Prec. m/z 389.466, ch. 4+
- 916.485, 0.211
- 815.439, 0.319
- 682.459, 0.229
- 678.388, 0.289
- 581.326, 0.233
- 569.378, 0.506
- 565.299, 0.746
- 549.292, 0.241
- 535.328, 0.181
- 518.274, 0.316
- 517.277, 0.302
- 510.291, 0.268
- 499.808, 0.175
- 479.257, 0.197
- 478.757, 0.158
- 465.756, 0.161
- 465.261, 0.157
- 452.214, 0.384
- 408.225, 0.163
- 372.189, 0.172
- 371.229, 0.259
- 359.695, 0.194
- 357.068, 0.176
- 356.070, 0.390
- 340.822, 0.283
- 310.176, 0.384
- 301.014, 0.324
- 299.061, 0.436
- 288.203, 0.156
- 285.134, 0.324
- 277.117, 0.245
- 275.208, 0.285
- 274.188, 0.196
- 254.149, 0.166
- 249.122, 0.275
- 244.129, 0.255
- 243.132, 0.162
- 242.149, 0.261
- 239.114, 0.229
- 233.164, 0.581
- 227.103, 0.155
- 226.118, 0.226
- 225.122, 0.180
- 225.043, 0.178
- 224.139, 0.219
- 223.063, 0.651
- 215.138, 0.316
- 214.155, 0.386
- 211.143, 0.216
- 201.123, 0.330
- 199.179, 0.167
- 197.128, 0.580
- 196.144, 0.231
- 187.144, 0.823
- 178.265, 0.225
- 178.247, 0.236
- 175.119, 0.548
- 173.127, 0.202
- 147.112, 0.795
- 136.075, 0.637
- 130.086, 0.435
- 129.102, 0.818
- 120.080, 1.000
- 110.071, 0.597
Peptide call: QLLFHTPHASLYK - very strong
Mods: none | Calculated monoisotopic mass: 1553.8354 Da | Intensity explained: 36% | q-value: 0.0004 | Precursor neutral mass: 1553.835 Da
Fragment assignments:
y1: 147.112
y2: 310.176
y4: 510.291
y5: 581.326
y6^2: 359.695
y7: 815.439
y7^2: 408.225
y8: 916.485
b2: 242.149
y1-H2O: 129.102
y1-NH3: 130.086
y9-H2O^2: 518.274
b2-H2O: 224.139
b2-NH3: 225.122
b8-H2O^2: 478.757
a2: 214.155
imm H: 110.071
imm F: 120.080
imm Y: 136.075

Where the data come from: The proteins underwent trypsin digestion. Fragmented using HCD.